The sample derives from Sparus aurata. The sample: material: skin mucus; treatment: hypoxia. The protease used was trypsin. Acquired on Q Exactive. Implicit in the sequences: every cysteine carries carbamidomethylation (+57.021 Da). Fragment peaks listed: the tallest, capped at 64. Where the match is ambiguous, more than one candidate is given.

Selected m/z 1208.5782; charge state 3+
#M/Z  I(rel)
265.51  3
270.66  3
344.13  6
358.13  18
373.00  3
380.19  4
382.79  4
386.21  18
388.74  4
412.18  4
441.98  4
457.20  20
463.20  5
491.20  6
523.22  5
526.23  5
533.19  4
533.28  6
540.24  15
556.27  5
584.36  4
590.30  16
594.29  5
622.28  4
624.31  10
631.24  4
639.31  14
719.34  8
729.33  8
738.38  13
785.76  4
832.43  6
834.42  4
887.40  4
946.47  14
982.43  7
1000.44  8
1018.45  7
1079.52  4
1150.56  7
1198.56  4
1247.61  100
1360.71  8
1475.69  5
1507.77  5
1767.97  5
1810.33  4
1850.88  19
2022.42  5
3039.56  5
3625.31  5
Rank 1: DNQVVSIPAGGSLMDSTTPMDFLPGFNLEGFPNR
P(correct): 90%
Formula: C159H243N41O52S2 | Monoisotopic mass: 3622.7072 Da | Precursor error: +1.5 ppm | Bond coverage: 14 of 33 | Protein: Alpha-aminoadipic semialdehyde synthase, mitochondrial (AASS, A0A671V437) | Location: 739-772 | Protein's organism: Sparus aurata | Observed mass: 3622.713 Da
Ions assigned:
y11+	1247.61
b4+	457.20
y16+	1850.88
b3+	358.13
y3+	386.21
y5+	590.30
y8+	946.47
b7-H2O+	738.38
y11++	624.31
y12+	1360.71
y6+	719.34
y10+	1150.56
internal-PMD	344.13
y7+	832.43
y4+	533.28
internal-PMDF	491.20
b5+	556.27
y13+	1507.77